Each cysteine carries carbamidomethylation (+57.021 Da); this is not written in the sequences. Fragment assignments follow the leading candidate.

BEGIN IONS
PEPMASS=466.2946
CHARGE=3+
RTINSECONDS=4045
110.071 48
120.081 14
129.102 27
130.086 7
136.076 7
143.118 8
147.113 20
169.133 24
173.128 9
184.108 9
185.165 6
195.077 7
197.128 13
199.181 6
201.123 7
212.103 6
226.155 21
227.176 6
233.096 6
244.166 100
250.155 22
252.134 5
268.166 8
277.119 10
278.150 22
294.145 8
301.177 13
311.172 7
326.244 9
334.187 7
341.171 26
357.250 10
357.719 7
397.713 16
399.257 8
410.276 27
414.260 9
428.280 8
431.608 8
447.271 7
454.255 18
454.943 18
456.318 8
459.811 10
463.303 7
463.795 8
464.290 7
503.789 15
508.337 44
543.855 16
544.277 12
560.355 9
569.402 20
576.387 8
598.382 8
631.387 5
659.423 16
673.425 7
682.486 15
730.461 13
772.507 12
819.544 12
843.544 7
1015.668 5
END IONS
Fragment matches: 147.113 (y(1)), 244.166 (y(2)), 357.250 (y(3)), 456.318 (y(4)), 569.402 (y(5)), 682.486 (y(6)), 819.544 (y(7)), 410.276 (y(7)++), 459.811 (y(8)++), 1015.668 (y(9)), 508.337 (y(9)++), 543.855 (y(10)++), 428.280 (y(12)+++), 212.103 (b(2)), 311.172 (b(3)), 129.102 (y(1)-H2O), 130.086 (y(1)-NH3), 226.155 (y(2)-H2O), 195.077 (b(2)-NH3), 294.145 (b(3)-NH3), 184.108 (a(2)), 169.133 (internal-PV-CO), 197.128 (internal-PV), 199.181 (internal-IL-CO), 227.176 (internal-IL), 268.166 (internal-PVA), 326.244 (internal-ILV), 334.187 (internal-PVH), 447.271 (internal-PVHI), 463.303 (internal-VHIL), 464.290 (internal-PVAPV), 560.355 (internal-PVHIL), 659.423 (internal-PVHILV), 110.071 (imm. H)
Proposed sequence: NPVAPVHILVIPK, 0.50; NPVAPVHLLVIPK, 0.50
Leucine and isoleucine cannot be told apart here.
Neutral mass: 1395.862 Da

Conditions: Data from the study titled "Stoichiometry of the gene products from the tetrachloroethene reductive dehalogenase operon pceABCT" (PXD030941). The biological source of the sample is Dehalobacter restrictus. The sample was digested using trypsin. Data were collected with HCD fragmentation on Orbitrap Exploris 480.